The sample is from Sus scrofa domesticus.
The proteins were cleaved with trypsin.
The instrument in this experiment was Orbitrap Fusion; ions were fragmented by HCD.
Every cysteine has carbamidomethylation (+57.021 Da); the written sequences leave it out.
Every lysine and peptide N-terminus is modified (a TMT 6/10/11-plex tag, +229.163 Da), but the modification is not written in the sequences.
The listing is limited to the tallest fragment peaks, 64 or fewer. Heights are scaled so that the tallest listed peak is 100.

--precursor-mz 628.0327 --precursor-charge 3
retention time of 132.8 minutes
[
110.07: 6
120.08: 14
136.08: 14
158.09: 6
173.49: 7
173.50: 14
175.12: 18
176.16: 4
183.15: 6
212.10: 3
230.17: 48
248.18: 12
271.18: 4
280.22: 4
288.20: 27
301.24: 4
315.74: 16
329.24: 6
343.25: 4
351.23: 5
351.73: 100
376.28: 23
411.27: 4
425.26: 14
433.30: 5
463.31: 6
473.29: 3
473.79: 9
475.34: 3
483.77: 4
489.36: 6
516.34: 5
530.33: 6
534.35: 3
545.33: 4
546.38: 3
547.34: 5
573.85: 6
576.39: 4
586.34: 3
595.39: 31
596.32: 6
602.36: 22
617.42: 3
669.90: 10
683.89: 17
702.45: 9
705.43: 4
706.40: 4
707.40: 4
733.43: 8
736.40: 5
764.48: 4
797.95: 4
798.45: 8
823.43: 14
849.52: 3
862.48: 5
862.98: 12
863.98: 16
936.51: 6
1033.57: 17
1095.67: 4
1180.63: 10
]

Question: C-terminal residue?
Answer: Arginine, i.e. R.

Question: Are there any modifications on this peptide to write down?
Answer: No, nothing to report.

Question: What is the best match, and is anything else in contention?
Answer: KDFPLSGYVELR
ID confidence: confident, 99%

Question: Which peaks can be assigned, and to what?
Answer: 120.08 (imm(F)); 136.08 (imm(Y)); 158.09 (y1-NH3); 175.12 (y1); 230.17 (intact tag); 271.18 (y2-NH3); 288.20 (y2); 351.73 (b2++); 425.26 (b3++); 473.79 (b4++); 530.33 (b5++); 573.85 (b6++); 602.36 (b7++); 683.89 (b8++); 702.45 (b2); 733.43 (b9++); 736.40 (y6); 797.95 (b10++); 798.45 (b10++ M+1); 823.43 (y7); 849.52 (b3); 936.51 (y8); 1033.57 (y9); 1180.63 (y10)

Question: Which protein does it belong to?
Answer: NADH dehydrogenase [ubiquinone] iron-sulfur protein 3, mitochondrial (A0A8D0PQH6), residues 207 to 218; the same sequence is also encoded elsewhere (other genes: 1).